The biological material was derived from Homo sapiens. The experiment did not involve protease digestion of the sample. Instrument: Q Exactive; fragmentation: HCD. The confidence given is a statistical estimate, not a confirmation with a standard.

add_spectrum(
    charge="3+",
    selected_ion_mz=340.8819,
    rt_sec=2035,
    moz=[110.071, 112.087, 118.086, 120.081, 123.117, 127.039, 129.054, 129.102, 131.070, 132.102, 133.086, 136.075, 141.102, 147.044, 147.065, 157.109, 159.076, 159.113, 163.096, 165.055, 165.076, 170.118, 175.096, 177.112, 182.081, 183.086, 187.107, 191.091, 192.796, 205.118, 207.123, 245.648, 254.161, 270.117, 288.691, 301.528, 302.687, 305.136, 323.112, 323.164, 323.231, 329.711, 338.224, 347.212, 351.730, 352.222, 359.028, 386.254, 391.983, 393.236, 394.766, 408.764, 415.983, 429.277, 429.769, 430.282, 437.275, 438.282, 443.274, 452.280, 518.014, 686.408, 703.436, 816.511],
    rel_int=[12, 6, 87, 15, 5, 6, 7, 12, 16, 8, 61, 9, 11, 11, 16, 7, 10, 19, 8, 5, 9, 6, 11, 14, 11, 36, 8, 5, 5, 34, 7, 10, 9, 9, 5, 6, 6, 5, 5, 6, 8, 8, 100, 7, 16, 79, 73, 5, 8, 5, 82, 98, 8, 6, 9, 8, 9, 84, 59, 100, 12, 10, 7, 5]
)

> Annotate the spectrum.
118.086 = y1 | 205.118 = y2 | 254.161 = b2 | 302.687 = b5^2 | 703.436 = b6 | 352.222 = b6^2 | 408.764 = b7^2 | 452.280 = b8^2 | 187.107 = y2-H2O | 393.236 = b3-NH3 | 245.648 = b4-NH3^2 | 686.408 = b6-NH3 | 443.274 = b8-H2O^2 | 112.087 = immonium R-NH3

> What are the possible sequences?
#1 RPRPPVLSV (high, 99%)

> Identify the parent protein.
Zinc finger and BTB domain-containing protein 21 (ZBTB21, Q9ULJ3), residues 274 to 282.

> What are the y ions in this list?
y1 and y2.

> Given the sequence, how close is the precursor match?
Compared with the calculated m/z (340.8819), the error amounts to -0.1 ppm.